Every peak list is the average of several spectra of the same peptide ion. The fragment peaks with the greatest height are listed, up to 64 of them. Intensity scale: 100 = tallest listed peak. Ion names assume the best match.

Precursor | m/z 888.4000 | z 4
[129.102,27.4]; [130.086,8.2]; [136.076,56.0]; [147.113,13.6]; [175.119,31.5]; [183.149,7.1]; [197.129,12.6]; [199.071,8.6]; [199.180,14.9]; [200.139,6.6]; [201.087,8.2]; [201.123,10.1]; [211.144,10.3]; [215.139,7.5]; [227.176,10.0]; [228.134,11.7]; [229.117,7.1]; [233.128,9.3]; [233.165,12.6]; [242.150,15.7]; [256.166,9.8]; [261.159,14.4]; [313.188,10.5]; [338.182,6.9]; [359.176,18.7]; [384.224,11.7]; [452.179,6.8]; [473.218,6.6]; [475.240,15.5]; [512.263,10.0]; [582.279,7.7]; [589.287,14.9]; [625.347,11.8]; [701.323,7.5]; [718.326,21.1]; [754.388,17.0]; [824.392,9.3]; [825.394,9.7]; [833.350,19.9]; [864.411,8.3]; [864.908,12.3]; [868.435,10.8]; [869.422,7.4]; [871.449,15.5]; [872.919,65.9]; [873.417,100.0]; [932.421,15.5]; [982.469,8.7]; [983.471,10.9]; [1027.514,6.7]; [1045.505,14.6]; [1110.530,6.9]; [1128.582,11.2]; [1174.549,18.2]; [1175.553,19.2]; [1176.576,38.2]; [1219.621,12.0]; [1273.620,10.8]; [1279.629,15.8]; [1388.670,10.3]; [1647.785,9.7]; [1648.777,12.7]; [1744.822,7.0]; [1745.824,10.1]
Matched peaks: {"136.076": "imm Y", "175.119": "y1", "201.123": "int VE-CO", "229.117": "int VE", "233.165": "a2", "261.159": "b2", "338.182": "y2", "475.240": "y3", "512.263": "b4", "589.287": "y4", "625.347": "b5", "701.323": "int PPYN[Deamidated]VE", "718.326": "y5", "754.388": "b6", "833.350": "y6", "864.411": "y14-H2O++", "864.908": "y14-NH3++", "868.435": "b7", "873.417": "y14++", "932.421": "y7", "983.471": "b8", "1027.514": "y8-H2O", "1045.505": "y8", "1174.549": "y9", "1175.553": "y9 isotope", "1273.620": "y10", "1388.670": "y11", "1648.777": "y13", "1745.824": "y14"}
Likeliest peptide: LFNHLENN[Deamidated]QSQSN[Deamidated]GGYPPYN[Deamidated]VELVDENHYR
Probability correct: 35%
Alternative assignments: LFNHLEN[Deamidated]N[Deamidated]QSQSN[Deamidated]GGYPPYNVELVDENHYR 30%; LFNHLEN[Deamidated]NQSQSN[Deamidated]GGYPPYN[Deamidated]VELVDENHYR 25%
The fragments leave the site open.
Protein: Small heat shock protein IbpA (ibpA, P0C054); Position in protein: 19-48; Species: Escherichia coli

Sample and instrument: Taxon: Escherichia coli. The data were collected using HCD fragmentation.